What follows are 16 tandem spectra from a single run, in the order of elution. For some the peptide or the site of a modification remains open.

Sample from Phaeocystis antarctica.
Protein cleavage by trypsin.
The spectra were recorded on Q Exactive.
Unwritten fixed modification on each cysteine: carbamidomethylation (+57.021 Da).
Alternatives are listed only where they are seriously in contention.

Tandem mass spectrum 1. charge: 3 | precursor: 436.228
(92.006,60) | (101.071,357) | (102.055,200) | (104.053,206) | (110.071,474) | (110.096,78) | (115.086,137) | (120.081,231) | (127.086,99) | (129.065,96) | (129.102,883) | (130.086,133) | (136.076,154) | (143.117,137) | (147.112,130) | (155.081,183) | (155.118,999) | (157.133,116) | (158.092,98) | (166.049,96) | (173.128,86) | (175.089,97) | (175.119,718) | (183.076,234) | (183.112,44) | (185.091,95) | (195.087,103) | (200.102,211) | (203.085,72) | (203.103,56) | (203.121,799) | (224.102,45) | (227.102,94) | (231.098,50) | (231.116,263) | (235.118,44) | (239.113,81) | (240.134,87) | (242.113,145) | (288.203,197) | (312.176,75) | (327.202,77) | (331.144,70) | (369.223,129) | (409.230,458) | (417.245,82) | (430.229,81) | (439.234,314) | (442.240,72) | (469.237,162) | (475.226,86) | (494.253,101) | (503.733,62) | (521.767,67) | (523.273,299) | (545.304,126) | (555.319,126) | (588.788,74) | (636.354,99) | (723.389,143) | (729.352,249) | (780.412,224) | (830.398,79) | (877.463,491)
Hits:
- VMAQPGSINPHR [99%]
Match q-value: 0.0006 | Protein's organism: Phaeocystis antarctica
Explained peaks: 203.121 (a2), 175.119 (y1), 877.463 (y8), 110.071 (imm. H), 409.230 (y3), 101.071 (imm. Q), 439.234 (y8^2), 523.273 (y4), 231.116 (b2), 780.412 (y7), 104.053 (imm. M), 469.237 (int(PGSIN)), 242.113 (int(PGS)), 723.389 (y6), 494.253 (y9-18^2), 636.354 (y5), 158.092 (y1-17), 312.176 (y2), 331.144 (int(MAQ)), 224.102 (int(PGS-18))

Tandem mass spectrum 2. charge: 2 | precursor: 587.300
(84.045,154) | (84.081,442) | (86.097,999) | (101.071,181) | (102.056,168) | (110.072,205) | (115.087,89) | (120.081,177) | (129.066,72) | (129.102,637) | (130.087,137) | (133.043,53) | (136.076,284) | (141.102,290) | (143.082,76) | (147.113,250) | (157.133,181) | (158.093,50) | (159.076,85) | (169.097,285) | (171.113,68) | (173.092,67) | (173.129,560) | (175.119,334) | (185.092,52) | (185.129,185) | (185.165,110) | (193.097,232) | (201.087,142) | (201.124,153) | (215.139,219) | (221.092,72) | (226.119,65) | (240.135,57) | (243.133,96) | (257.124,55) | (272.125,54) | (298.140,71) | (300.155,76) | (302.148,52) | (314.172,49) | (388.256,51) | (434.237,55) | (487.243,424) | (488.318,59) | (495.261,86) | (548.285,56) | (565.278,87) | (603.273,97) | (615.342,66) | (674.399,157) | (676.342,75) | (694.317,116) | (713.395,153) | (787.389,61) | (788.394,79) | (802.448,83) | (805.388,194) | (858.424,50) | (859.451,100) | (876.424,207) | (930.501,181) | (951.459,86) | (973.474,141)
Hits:
- LAEALAPSEDR selected as M+2 [45%]
- none of these [55%]
Explained peaks: 86.097 (imm. L/I), 175.119 (y1), 185.129 (b2), 157.133 (a2), 102.056 (imm. E), 84.045 (imm. E-18), 603.273 (y5), 788.394 (y7 13C), 787.389 (y7), 858.424 (y8), 158.093 (y1-17), 314.172 (b3)

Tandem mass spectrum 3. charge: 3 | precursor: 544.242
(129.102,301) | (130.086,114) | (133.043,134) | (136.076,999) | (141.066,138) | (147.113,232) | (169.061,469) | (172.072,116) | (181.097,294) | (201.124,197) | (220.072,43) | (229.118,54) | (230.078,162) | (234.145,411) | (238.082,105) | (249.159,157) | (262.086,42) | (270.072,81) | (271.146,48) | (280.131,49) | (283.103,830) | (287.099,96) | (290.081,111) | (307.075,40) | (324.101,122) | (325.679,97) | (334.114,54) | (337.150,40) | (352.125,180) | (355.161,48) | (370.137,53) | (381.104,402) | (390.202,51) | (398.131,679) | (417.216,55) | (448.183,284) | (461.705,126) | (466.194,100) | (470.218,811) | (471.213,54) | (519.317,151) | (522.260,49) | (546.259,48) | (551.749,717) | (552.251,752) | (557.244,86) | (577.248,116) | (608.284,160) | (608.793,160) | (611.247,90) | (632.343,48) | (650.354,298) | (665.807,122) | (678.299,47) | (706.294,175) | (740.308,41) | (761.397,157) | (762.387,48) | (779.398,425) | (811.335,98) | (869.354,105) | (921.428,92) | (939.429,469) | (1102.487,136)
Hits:
- EGNDLYCEMK[Dimethyl]ESK [90%]
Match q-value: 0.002 | Protein's organism: Phaeocystis antarctica
Explained peaks: 136.076 (imm. Y), 283.103 (b3-18), 470.218 (y7^2), 552.251 (y8^2 13C), 551.749 (y8^2), 398.131 (b4-18), 939.429 (y7), 169.061 (b2-18), 779.398 (y6), 234.145 (y2), 129.102 (y1-18), 650.354 (y5), 147.113 (y1), 201.124 (int(DL-28)), 230.078 (int(ND)), 608.284 (y9^2), 519.317 (y4), 1102.487 (y8), 133.043 (imm. C(cam)), 461.705 (y7-17^2), 665.807 (y10^2), 324.101 (int(YC)), 172.072 (int(GN)), 577.248 (int(CEMK[Dimethyl])), 130.086 (y1-17), 290.081 (int(CE)), 325.679 (y5^2), 287.099 (int(GND)), 417.216 (int(EMK[Dimethyl])), 229.118 (int(DL)), 390.202 (y6^2), 546.259 (int(EMK[Dimethyl]E)), 632.343 (y5-18), 262.086 (int(CE-28))

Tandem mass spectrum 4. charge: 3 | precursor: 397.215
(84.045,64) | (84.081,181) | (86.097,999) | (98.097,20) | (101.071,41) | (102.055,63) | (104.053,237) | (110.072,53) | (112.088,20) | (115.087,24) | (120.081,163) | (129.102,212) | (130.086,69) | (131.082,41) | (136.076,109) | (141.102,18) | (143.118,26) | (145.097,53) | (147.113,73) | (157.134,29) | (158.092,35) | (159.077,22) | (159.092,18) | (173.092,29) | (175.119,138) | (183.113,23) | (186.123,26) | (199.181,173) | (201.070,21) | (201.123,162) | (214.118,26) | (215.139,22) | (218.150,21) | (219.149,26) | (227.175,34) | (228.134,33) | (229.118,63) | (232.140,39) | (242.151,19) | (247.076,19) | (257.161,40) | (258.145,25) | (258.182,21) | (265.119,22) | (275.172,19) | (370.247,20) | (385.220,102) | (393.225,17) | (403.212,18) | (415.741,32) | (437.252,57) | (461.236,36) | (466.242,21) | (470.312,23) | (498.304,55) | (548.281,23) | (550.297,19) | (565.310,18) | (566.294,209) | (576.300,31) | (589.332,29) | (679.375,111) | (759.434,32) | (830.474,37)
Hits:
- TAADAAAKEAAAK selected as M+1 [80%]
- none of these [20%]
Explained peaks: 129.102 (y1-18), 84.081 (imm. K-17), 201.123 (y2-17), 147.113 (y1), 130.086 (y1-17), 84.045 (imm. E-18), 102.055 (imm. E), 145.097 (y3^2), 830.474 (y9), 759.434 (y8), 415.741 (y9^2), 173.092 (b2), 218.150 (y2)

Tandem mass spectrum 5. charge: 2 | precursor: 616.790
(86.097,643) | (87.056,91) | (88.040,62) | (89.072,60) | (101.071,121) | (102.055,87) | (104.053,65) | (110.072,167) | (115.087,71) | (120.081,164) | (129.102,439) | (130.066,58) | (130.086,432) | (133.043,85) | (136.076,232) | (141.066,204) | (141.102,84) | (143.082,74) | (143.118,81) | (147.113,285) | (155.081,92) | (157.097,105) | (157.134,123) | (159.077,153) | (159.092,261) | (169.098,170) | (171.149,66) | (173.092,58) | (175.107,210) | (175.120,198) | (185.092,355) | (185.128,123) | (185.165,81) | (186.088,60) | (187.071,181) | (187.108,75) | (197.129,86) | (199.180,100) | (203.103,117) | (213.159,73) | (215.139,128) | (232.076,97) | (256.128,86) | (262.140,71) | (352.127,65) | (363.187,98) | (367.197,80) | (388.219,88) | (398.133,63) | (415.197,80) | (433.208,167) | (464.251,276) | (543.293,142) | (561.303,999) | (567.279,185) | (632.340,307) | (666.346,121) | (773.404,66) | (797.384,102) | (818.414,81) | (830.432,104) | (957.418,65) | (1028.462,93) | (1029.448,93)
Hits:
- TTACMVGFTDK selected as M+2 [90%]
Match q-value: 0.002 | Protein's organism: Phaeocystis antarctica
Explained peaks: 129.102 (y1-18), 130.086 (y1-17), 185.092 (b2-18), 147.113 (y1), 175.107 (a2), 567.279 (y5), 120.081 (imm. F), 666.346 (y6), 203.103 (b2), 797.384 (y7), 363.187 (y3), 1028.462 (y9), 256.128 (b3-18), 133.043 (imm. C(cam)), 262.140 (y2), 104.053 (imm. M), 957.418 (y8), 88.040 (imm. D)

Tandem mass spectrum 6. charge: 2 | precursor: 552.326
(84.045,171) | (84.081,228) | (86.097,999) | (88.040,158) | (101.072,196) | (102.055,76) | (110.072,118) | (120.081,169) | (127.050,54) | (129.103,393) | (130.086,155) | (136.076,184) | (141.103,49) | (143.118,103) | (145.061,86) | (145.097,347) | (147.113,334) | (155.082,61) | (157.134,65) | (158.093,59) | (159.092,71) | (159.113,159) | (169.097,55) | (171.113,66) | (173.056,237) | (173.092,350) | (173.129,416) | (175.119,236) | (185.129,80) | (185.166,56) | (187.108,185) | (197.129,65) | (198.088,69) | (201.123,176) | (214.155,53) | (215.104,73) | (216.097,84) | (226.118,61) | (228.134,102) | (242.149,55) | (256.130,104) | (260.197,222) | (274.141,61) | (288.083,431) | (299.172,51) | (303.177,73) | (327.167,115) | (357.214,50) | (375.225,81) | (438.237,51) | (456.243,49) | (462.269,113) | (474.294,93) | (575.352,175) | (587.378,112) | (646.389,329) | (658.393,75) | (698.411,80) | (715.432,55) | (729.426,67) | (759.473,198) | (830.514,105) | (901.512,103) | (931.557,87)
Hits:
- TVTAALLEQR selected as M+2 [50%]
- none of these [50%]
Explained peaks: 86.097 (imm. L/I), 173.129 (a2), 175.119 (y1), 101.072 (imm. Q), 201.123 (b2), 84.045 (imm. E-18), 901.512 (y8), 102.055 (imm. E), 658.393 (y5), 303.177 (y2), 729.426 (y6), 158.093 (y1-17), 357.214 (int(TAAL))

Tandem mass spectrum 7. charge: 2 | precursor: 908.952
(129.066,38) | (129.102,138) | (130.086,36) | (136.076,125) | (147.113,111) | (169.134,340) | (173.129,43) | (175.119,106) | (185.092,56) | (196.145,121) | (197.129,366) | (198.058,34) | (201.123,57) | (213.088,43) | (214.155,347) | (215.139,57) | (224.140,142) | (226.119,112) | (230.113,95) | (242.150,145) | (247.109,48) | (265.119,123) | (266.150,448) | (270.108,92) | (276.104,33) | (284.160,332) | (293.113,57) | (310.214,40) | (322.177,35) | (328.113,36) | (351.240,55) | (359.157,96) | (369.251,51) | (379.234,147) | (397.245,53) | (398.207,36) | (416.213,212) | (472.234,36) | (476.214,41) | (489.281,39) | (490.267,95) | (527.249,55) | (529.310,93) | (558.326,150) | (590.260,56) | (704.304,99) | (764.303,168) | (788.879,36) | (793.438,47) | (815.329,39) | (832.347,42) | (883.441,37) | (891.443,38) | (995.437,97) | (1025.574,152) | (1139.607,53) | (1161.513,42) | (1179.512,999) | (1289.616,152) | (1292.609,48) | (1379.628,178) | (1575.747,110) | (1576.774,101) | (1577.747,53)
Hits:
- QLPVSIPSYQCQPGDK [99%]
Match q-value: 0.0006 | Protein's organism: Phaeocystis antarctica
Explained peaks: 1179.512 (y10), 266.150 (int(PVS-18)), 214.155 (a2), 284.160 (int(PVS)), 416.213 (y4), 1379.628 (y12), 764.303 (int(PSYQCQ)), 242.150 (b2), 224.140 (b2-18), 129.102 (y1-18), 136.076 (imm. Y), 147.113 (y1), 1575.747 (y14), 704.304 (y6), 270.108 (int(PGD)), 590.260 (y10^2), 527.249 (y5-17), 397.245 (int(LPVS)), 476.214 (int(PSYQ)), 310.214 (int(LPV)), 815.329 (y7-17), 130.086 (y1-17), 398.207 (y4-18), 322.177 (b3-17)

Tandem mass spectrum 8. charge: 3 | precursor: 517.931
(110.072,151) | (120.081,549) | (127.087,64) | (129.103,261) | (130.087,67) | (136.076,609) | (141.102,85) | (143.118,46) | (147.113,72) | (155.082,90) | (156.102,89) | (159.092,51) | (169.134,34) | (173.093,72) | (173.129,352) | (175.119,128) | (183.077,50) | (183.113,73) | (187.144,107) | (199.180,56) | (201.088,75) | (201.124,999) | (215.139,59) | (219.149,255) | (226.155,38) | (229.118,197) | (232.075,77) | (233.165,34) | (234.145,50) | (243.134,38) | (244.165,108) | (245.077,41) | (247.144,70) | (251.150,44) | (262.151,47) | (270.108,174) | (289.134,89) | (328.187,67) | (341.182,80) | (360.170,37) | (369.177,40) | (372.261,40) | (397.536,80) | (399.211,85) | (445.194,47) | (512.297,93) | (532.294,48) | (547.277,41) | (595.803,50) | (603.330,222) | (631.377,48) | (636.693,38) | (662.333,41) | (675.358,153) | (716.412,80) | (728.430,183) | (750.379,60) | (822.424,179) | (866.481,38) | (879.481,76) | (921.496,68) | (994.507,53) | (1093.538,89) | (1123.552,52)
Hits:
- AMAKGGDVSENFR[Methyl]R [20%]
- AMAKGGDVSE[Methyl]NFRR [15%]
- none of these [65%]
The fragments leave the site open.
Explained peaks, taking the likeliest candidate: 120.081 (imm. F), 822.424 (y6), 675.358 (y12^2), 175.119 (y1), 1093.538 (y9), 921.496 (y7), 547.277 (y9^2)

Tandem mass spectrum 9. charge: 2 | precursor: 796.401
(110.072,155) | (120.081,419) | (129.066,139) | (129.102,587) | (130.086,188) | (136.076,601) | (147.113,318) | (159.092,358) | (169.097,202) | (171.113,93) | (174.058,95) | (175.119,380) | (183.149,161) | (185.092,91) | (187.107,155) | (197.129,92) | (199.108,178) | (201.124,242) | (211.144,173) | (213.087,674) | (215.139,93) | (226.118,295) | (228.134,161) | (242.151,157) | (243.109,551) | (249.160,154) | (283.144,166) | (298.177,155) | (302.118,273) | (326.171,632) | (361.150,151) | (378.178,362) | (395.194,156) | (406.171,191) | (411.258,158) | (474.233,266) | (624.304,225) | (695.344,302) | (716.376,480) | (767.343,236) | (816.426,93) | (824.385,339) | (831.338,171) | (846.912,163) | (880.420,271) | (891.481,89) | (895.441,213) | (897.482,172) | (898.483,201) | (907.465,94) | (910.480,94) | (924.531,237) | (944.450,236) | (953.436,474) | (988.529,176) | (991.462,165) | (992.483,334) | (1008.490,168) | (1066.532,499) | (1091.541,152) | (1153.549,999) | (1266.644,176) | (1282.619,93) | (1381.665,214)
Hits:
- WANQVFEPTWNAK selected as M+1 [40%]
- none of these [60%]
Explained peaks: 129.102 (y1-18), 716.376 (y6), 120.081 (imm. F), 159.092 (imm. W), 992.483 (y8), 147.113 (y1), 201.124 (y2-17), 130.086 (y1-17), 1091.541 (y9)

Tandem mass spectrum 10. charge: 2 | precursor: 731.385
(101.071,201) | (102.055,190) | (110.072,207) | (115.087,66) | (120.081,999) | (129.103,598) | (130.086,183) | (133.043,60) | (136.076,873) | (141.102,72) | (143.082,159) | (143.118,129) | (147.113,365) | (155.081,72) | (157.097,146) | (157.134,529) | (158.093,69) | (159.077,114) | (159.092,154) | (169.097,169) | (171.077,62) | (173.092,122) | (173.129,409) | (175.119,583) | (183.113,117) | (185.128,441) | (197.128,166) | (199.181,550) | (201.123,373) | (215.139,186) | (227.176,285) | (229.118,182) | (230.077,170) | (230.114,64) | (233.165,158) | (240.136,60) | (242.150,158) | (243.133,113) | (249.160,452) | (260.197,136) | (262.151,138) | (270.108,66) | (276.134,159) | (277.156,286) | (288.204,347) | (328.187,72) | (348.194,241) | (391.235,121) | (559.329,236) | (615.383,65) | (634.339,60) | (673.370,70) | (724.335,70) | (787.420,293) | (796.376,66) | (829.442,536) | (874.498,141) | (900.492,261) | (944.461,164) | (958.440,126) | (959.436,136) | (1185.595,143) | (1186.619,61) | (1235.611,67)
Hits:
- IADNFLNNPAMLK selected as M+1 [98%]
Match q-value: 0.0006
Explained peaks: 120.081 (imm. F), 129.103 (y1-18), 157.134 (a2), 185.128 (b2), 147.113 (y1), 787.420 (y7), 900.492 (y8), 559.329 (y5), 130.086 (y1-17), 260.197 (y2), 391.235 (y3), 673.370 (y6)

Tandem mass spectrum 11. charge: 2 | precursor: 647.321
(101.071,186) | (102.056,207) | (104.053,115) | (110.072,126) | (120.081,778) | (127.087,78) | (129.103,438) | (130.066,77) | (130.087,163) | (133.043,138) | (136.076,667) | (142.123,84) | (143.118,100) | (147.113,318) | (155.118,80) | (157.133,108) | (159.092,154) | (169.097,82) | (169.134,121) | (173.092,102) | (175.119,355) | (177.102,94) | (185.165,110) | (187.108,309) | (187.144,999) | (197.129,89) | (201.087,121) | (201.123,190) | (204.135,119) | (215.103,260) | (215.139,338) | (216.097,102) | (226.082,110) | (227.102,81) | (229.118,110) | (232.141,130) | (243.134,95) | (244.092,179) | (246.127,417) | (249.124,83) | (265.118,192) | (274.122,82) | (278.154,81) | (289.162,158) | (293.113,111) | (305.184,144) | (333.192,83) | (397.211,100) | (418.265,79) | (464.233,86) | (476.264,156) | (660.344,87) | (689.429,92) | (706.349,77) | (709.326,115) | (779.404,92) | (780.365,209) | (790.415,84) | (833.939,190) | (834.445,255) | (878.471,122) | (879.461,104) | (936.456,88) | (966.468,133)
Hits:
- TLENELEWMK selected as M+1 [75%]
- none of these [25%]
Explained peaks: 187.144 (a2), 129.103 (y1-18), 215.139 (b2), 147.113 (y1), 102.056 (imm. E), 130.087 (y1-17), 159.092 (imm. W), 104.053 (imm. M), 197.129 (b2-18), 464.233 (y3), 278.154 (y2)

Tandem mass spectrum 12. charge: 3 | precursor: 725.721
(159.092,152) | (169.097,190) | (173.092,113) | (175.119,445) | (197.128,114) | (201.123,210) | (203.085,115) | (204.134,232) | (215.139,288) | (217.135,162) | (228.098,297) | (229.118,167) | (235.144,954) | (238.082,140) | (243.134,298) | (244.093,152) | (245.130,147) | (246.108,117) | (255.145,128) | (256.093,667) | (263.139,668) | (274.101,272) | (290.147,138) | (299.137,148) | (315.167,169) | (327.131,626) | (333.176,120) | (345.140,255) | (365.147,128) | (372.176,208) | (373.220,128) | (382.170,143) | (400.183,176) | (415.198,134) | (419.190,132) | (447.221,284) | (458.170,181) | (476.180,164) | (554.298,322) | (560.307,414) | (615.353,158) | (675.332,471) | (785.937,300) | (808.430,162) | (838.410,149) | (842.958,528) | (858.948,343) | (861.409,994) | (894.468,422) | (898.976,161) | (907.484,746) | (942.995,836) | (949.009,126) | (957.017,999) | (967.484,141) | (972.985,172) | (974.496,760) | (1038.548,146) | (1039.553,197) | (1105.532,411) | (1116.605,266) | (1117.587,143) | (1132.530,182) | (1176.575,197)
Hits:
- AAFPATTILRPAPIYGDEDR selected as M+1 [90%]
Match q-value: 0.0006 | Protein's organism: Phaeocystis antarctica
Explained peaks: 942.995 (b18^2), 175.119 (y1), 894.468 (y16^2), 858.948 (y15^2), 1132.530 (y10), 808.430 (y14^2), 290.147 (b3), 419.190 (y3)

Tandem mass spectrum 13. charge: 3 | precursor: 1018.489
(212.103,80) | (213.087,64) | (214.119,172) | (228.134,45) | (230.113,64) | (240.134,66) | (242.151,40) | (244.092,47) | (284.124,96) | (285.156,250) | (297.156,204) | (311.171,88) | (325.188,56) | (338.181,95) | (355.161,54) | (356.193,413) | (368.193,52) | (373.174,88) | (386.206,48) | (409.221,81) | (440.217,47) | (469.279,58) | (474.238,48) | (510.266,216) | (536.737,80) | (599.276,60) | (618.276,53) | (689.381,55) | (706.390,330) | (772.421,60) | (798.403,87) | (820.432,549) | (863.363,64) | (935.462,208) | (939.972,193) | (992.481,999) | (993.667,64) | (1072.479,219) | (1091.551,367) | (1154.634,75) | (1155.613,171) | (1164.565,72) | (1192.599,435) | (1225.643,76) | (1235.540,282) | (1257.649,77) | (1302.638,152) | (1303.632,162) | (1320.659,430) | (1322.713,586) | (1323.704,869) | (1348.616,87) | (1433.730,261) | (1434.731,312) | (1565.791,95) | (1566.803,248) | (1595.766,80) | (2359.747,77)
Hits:
- N[Deamidated]GISPAQNM[Oxidation]AAYLGGSAIQTVGDNPVTAYR [50%]
- NGISPAQN[Deamidated]M[Oxidation]AAYLGGSAIQTVGDNPVTAYR [20%]
- NGISPAQ[Deamidated]NM[Oxidation]AAYLGGSAIQTVGDNPVTAYR [15%]
- none of these [15%]
The fragments leave the site open.
Protein's organism: Phaeocystis antarctica
Explained peaks, taking the likeliest candidate: 992.481 (y9), 820.432 (y7), 1192.599 (y11), 1320.659 (y12), 1091.551 (y10), 706.390 (y6), 1434.731 (y13 13C), 1235.540 (b12), 1433.730 (y13), 1072.479 (b11), 510.266 (y4), 935.462 (y8), 297.156 (int(PAQ)), 1303.632 (y12-17), 1302.638 (y12-18), 338.181 (y2), 373.174 (b4), 311.171 (int(NPV)), 1348.616 (b13), 409.221 (y3), 212.103 (int(NP)), 230.113 (int(QT)), 355.161 (b4-18), 386.206 (int(QTVG)), 228.134 (int(LGG)), 242.151 (int(IQ))

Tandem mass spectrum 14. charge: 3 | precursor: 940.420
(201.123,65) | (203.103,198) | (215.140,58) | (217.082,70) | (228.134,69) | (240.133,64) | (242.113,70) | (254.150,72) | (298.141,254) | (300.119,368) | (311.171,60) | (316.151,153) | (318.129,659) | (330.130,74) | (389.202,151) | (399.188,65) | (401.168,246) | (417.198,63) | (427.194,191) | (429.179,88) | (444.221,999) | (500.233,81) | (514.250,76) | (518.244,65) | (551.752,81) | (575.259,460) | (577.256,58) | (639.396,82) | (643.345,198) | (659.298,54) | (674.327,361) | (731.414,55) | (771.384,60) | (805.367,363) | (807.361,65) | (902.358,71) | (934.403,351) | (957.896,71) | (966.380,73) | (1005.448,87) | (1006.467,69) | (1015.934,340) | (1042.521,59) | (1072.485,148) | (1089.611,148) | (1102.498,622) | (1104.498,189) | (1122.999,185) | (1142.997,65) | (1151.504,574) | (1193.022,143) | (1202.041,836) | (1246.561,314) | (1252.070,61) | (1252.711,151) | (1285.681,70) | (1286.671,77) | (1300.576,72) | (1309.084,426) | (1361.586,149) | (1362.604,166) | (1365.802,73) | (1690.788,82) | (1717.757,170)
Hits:
- TTDVTGTIVQFTGDDGSPAEMVMPGDR plus a sodium ion in place of a proton (+21.982 Da), site not determined [90%]
Protein's organism: Phaeocystis antarctica
Explained peaks: 444.221 (y4), 1202.041 (y23^2), 318.129 (b3), 1102.498 (y10), 1151.504 (y22^2), 575.259 (b6), 1309.084 (y25^2), 300.119 (b3-18), 805.367 (y7), 674.327 (y6), 934.403 (y8), 1015.934 (y19^2), 1246.561 (y12), 298.141 (int(PAE)), 203.103 (b2), 427.194 (y4-17), 1122.999 (y21^2), 1717.757 (b17), 316.151 (int(TDV)), 389.202 (a4), 1361.586 (y13), 1072.485 (y20^2), 1193.022 (y23-18^2), 429.179 (int(PAEM)), 1005.448 (y9), 500.233 (b5-18), 551.752 (y10^2), 966.380 (y18^2), 1300.576 (y25-17^2), 902.358 (y17^2), 957.896 (y18-17^2), 242.113 (int(GSP)), 217.082 (int(TD)), 228.134 (int(VQ)), 1142.997 (y22-17^2), 518.244 (b5), 399.188 (b4-18), 201.123 (int(VT)), 417.198 (b4), 771.384 (b8-18), 215.140 (int(TI))

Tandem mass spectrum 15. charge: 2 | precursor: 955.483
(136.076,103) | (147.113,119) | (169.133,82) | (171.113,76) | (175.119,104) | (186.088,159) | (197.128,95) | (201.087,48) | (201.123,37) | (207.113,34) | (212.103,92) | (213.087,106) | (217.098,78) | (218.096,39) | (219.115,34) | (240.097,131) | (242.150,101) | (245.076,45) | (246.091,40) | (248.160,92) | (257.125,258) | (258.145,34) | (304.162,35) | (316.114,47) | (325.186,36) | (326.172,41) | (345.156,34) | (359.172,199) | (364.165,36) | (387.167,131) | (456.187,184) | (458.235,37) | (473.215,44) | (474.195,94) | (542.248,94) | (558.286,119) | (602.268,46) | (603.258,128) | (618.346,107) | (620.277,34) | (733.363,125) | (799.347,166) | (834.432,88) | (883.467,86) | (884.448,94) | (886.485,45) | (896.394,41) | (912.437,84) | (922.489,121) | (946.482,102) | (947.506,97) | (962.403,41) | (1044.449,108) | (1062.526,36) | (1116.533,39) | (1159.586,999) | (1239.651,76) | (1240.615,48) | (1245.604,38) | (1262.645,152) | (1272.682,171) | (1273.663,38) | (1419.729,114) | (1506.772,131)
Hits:
- QGAFSFLPDLTDEQITK [99%]
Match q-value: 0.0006 | Protein's organism: Phaeocystis antarctica
Explained peaks: 1159.586 (y10), 257.125 (b3), 186.088 (b2), 1506.772 (y13), 240.097 (b3-17), 387.167 (b4-17), 147.113 (y1), 1419.729 (y12), 618.346 (y5), 213.087 (int(PD)), 946.482 (precursor-18^2), 242.150 (int(QI)), 947.506 (y8), 542.248 (int(PDLTD)), 474.195 (b5-17), 248.160 (y2), 245.076 (int(DE)), 473.215 (b5-18), 326.172 (int(LPD)), 1062.526 (y9), 620.277 (b6-18)

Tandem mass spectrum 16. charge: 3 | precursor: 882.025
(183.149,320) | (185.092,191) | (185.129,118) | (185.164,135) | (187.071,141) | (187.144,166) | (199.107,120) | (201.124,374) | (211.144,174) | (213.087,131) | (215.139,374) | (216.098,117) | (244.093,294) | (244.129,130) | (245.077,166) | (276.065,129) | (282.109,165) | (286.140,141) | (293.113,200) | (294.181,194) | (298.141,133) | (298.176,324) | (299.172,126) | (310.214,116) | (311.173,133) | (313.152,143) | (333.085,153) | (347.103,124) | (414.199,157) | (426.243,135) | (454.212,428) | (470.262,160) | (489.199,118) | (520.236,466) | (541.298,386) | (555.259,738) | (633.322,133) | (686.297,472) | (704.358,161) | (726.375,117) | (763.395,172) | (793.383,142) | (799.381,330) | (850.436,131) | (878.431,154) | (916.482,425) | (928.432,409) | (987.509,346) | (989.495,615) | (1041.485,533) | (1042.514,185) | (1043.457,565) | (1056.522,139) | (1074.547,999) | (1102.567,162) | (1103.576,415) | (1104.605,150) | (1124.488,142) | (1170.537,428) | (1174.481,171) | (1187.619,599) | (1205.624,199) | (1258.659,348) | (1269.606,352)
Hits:
- LGDQGGYGDNFCDAMDELMTCFK [90%]
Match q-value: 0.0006 | Protein's organism: Phaeocystis antarctica
Explained peaks: 555.259 (y4), 1043.457 (y8), 686.297 (y5), 454.212 (y3), 928.432 (y7), 799.381 (y6), 294.181 (y2), 1174.481 (y9), 414.199 (b4), 286.140 (b3), 347.103 (int(CDA)), 489.199 (int(MDEL))